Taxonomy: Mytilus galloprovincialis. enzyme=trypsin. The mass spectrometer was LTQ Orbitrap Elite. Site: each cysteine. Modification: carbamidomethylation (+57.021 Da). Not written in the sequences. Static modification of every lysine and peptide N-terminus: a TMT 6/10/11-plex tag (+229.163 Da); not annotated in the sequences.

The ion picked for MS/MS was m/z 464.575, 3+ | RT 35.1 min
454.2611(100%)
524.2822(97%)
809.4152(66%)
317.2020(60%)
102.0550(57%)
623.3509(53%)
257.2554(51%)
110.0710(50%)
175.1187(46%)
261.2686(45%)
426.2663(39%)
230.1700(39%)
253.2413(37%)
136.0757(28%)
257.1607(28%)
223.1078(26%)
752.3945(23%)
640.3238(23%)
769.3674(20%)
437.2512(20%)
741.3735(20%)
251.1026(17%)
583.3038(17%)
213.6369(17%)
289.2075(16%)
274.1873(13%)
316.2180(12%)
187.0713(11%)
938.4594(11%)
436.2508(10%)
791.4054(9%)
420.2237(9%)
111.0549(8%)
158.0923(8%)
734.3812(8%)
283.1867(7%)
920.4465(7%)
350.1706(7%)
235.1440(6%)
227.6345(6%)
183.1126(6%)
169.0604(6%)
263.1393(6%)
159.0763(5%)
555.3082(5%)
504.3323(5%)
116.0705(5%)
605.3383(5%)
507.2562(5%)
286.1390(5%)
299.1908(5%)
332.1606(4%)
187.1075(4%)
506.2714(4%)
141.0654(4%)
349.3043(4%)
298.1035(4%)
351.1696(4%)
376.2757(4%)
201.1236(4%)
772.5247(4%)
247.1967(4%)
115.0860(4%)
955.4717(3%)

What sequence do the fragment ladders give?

Since the precursor at m/z 464.575 has charge 3+, its neutral mass is 1390.703 Da.

y ladder from the C-terminus, baseline water + proton = 19.018:
y1 175.1187: +156.1009 = R
y2 274.1873: +99.0686 = V
y3 437.2512: +163.0639 = Y
y4 524.2822: +87.0310 = S
y5 623.3509: +99.0687 = V
y6 752.3945: +129.0436 = E
y7 809.4152: +57.0207 = G
y8 938.4594: +129.0442 = E
Last y ion to whole peptide (MH+): 453.25 = a gap (could be H + S, after taking off the terminal +229.16, in either order)

From the N-terminus, the b series, with one proton (1.007) as its origin:
b1 317.2020: +316.1947 = S with the terminal +229.16
b2 454.2611: +137.0591 = H
b3 583.3038: +129.0427 = E
b4 640.3238: +57.0200 = G
b5 769.3674: +129.0436 = E
b7 955.4717: +186.1043 = a gap (could be S + V, in either order)
Last b ion to whole peptide (MH+, less water): 418.23 = a gap of unknown composition

Peptide match SHEGEVSYVR; calc. mass 1390.704 Da.

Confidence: almost certain
Peak assignments:
102.0550: immonium E
110.0710: immonium H
136.0757: immonium Y
158.0923: y1-NH3+
159.0763: internal-EG-CO
169.0604: internal-EG-H2O
175.1187: y1+
187.0713: internal-EG
187.1075: internal-VS
223.1078: internal-SY-CO
227.6345: b2++
230.1700: intact tag
235.1440: internal-YV-CO
251.1026: internal-SY
257.1607: y2-NH3+
263.1393: internal-YV
274.1873: y2+
286.1390: internal-GEV
289.2075: a1+
317.2020: b1+
332.1606: internal-VSY-H2O
350.1706: internal-VSY
420.2237: y3-NH3+
426.2663: a2+
436.2508: b2-H2O+
437.2512: y3+
454.2611: b2+
506.2714: y4-H2O+
507.2562: y4-NH3+
524.2822: y4+
555.3082: a3+
583.3038: b3+
605.3383: y5-H2O+
623.3509: y5+
640.3238: b4+
734.3812: y6-H2O+
741.3735: a5+
752.3945: y6+
769.3674: b5+
791.4054: y7-H2O+
809.4152: y7+
920.4465: y8-H2O+
938.4594: y8+
955.4717: b7+